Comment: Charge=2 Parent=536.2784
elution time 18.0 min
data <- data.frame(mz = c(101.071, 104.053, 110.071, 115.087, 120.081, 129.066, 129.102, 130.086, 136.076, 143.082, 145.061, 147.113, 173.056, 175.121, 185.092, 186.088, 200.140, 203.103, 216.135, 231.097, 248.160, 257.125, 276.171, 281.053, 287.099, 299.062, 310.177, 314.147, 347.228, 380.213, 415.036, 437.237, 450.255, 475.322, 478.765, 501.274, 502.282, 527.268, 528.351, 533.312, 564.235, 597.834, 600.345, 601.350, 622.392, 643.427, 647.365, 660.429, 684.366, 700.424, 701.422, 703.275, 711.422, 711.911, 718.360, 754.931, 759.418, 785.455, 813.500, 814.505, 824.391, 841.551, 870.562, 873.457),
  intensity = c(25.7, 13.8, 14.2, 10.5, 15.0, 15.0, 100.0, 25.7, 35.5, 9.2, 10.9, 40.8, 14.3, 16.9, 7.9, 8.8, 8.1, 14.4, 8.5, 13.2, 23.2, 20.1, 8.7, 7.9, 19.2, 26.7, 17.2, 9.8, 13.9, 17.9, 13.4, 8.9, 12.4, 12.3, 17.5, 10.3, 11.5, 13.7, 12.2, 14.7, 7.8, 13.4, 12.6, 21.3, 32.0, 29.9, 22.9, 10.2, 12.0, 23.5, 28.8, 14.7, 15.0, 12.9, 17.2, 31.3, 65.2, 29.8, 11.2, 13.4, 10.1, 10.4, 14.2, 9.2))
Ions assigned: y1 147.113 | y2 248.160 | y3 347.228 | y4 475.322 | y5 622.392 | y6 785.455 | y7++ 450.255 | y8++ 478.765 | b2 173.056 | b3 287.099 | b7 824.391 | y1-H2O 129.102 | y1-NH3 130.086 | a2 145.061 | prec-H2O++ 527.268 | imm(F) 120.081 | imm(Y) 136.076
Proposed sequence: DGNYFKVTK
Conf.: very strong
PTMs: none | Molecular formula: C49H74N12O15 | Cleavages seen: 8 of 8 | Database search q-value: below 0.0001 | Taxon: Cellulophaga lytica | Measured neutral mass: 1070.542 Da | Residues whose order the peaks leave open: none

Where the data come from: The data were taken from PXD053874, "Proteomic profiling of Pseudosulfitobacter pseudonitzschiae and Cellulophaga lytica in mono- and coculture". Species listed for the study: Cellulophaga lytica and Pseudosulfitobacter pseudonitzschiae. Sample conditions: material: cells from agar colonies; medium: RMAR agar (1.2% agar). enzyme=trypsin. Note that the data were acquired on Orbitrap Exploris 480 with HCD fragmentation.